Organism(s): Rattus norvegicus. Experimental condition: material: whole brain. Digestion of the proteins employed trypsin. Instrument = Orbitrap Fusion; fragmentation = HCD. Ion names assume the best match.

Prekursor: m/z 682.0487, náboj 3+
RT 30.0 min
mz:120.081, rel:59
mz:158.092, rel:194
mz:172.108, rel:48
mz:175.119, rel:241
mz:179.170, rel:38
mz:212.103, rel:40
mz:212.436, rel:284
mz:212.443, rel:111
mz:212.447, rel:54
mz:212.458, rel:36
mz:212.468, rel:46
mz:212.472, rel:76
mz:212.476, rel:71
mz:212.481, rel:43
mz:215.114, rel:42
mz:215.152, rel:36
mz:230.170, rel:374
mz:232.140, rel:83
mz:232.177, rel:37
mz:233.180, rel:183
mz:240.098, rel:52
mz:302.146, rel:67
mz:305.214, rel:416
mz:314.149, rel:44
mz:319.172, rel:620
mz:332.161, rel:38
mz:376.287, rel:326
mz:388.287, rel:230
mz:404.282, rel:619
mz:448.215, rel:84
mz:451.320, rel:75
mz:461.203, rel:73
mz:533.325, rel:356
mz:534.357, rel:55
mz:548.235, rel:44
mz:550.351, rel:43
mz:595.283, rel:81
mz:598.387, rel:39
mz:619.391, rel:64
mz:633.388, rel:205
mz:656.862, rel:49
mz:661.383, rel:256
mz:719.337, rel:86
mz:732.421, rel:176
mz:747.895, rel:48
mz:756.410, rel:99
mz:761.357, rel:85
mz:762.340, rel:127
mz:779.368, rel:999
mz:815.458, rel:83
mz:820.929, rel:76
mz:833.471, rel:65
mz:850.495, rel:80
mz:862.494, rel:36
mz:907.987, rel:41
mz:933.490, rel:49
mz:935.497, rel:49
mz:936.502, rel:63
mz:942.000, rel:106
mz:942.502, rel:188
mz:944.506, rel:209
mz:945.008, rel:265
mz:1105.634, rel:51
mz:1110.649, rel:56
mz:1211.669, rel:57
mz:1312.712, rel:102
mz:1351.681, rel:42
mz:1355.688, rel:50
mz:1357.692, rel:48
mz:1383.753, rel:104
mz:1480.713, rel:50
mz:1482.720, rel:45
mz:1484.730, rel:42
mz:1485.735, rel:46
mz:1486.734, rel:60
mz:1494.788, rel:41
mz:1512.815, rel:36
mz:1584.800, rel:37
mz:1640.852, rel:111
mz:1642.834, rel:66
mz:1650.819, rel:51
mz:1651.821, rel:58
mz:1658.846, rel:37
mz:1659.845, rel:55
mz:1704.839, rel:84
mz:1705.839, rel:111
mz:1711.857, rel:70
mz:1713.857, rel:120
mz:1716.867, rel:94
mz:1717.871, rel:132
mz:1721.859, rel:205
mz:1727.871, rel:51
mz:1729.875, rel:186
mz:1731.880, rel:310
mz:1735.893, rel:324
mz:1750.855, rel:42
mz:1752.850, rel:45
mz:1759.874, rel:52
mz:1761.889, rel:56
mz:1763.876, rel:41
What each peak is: 779.368 y7, 319.172 y3, 404.282 b1, 305.214 whole tag, 533.325 b2, 376.287 a1, 661.383 b3, 175.119 y1, 633.388 b6^2, 158.092 y1-NH3, 732.421 b4, 762.340 y7-NH3, 1640.852 y12, 1383.753 y10, 1312.712 y9, 756.410 y11^2, 761.357 y7-H2O, 448.215 y4, 815.458 b5-H2O, 232.140 y2, 595.283 y5, 820.929 y12^2, 461.203 internal PSFE, 302.146 y3-NH3, 833.471 b5, 120.081 F immonium, 1211.669 y8, 534.357 internal TK[TMTpro], 656.862 y9^2, 747.895 y11-NH3^2, 548.235 internal PSFES, 314.149 internal PSF-H2O, 215.114 y2-NH3, 1494.788 y11-NH3, 332.161 internal PSF
Match: [TMTpro]-VEQATK[TMTpro]PSFESGR, 0.99
Error: -0.2 ppm
Share of listed intensity explained: 51%
Cleavages seen: 11 of 12
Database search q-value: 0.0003
Precursor neutral mass: 2043.124 Da